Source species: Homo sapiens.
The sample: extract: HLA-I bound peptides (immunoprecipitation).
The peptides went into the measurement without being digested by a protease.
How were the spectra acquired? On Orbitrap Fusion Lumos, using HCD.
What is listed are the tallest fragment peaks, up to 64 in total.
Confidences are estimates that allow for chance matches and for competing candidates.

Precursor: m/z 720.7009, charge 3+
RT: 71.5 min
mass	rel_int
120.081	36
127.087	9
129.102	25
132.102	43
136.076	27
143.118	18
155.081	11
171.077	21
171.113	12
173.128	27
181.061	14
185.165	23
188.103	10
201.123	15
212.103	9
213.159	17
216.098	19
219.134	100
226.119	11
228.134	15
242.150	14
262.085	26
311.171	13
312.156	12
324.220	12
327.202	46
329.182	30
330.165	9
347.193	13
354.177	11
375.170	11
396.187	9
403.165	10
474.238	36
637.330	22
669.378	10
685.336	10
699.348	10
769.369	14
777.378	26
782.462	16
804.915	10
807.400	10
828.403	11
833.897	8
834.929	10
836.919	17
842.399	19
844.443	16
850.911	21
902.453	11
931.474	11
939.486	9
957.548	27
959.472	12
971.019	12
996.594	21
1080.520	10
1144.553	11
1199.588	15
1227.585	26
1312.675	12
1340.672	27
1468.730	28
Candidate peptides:
#1 VLNM(ox)PNLNADQRNGFIQSL 99%
PTMs: oxidation on M4; Elemental formula: C92H150N28O30S; Monoisotopic mass: 2159.0793 Da; Precursor mass error: +0.7 ppm; Explained intensity: 40%; Bonds covered: 9 of 18; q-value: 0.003; Taxon: Staphylococcus aureus; Observed mass: 2159.081 Da
Ion assignments:
219.134 → y2+
327.202 → b3+
132.102 → y1+
474.238 → b4+
120.081 → imm F
329.182 → y3-H2O+
777.378 → b14++
185.165 → a2+
850.911 → b15++
842.399 → b15-NH3++
213.159 → b2+
201.123 → y2-H2O+
347.193 → y3+
375.170 → int. LNM(ox)
1080.520 → b10-H2O+
834.929 → y15-H2O++
685.336 → b6+
330.165 → y3-NH3+